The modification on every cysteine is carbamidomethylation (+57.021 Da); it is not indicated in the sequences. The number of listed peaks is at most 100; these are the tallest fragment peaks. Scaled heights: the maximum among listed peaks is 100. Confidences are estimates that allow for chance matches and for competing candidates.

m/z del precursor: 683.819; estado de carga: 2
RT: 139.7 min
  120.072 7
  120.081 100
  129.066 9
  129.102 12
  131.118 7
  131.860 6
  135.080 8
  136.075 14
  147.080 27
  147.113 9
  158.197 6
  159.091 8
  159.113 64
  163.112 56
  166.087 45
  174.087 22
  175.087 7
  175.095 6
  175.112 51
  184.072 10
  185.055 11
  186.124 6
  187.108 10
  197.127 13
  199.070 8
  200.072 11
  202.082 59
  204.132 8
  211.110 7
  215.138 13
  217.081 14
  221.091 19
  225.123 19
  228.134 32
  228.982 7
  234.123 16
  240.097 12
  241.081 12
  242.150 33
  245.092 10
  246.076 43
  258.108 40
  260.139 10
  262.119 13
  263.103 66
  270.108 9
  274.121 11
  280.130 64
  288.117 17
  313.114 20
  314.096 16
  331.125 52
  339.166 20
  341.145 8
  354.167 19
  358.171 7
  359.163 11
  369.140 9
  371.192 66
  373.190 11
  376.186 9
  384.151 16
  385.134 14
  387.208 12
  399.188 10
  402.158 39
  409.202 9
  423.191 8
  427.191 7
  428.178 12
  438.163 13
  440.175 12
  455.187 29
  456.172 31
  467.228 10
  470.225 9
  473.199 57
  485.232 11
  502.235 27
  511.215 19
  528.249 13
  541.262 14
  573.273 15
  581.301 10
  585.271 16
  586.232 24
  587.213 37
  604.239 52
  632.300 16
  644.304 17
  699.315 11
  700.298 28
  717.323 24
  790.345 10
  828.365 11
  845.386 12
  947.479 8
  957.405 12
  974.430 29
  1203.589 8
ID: NSEAAMLQELNF (prob. 0.99)
Modified residues: none | Molecular formula: C58H91N15O21S | Theoretical neutral mass: 1365.6235 Da | Explained intensity: 60% | Bond coverage: 10 of 11 | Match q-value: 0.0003 | Protein: Protein arginine N-methyltransferase 5 (PRMT5, O14744) | Location: 102-113 | Taxon: Homo sapiens | Neutral mass: 1365.623 Da | Peptide ends: one end was not made by the enzyme
Annotation: {"166.087": "y1 +F", "280.130": "y2 +N", "202.082": "b2 +NS", "331.125": "b3 +E", "402.158": "b4 +A", "473.199": "b5 +A", "604.239": "b6 +M", "717.323": "b7 +L", "845.386": "b8 +Q", "974.430": "b9 +E", "262.119": "y2-H2O", "263.103": "y2-NH3", "376.186": "y3-NH3", "632.300": "y5-H2O", "184.072": "b2-H2O", "185.055": "b2-NH3", "313.114": "b3-H2O", "314.096": "b3-NH3", "384.151": "b4-H2O", "385.134": "b4-NH3", "455.187": "b5-H2O", "456.172": "b5-NH3", "586.232": "b6-H2O", "587.213": "b6-NH3", "699.315": "b7-H2O", "700.298": "b7-NH3", "957.405": "b9-NH3", "174.087": "a2", "199.070": "int SE-H2O", "217.081": "int SE", "228.134": "int LN", "240.097": "int QE-H2O", "242.150": "int LQ", "258.108": "int QE", "270.108": "int SEA-H2O", "274.121": "int AAM", "288.117": "int SEA", "371.192": "int LQE", "373.190": "int MLQ", "387.208": "int AAML", "485.232": "int QELN", "502.235": "int MLQE", "120.081": "imm F"}

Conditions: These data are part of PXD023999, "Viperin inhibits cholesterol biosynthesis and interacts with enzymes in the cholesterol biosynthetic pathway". Sample: Homo sapiens. Sample conditions: strain: HEK293T; material: cells; genotype: 3x-FLAG empty vector; treatment: anti-FLAG pull-down; extract: anti-FLAG immunoprecipitation. The protease used was trypsin. Measured on Orbitrap Fusion (HCD).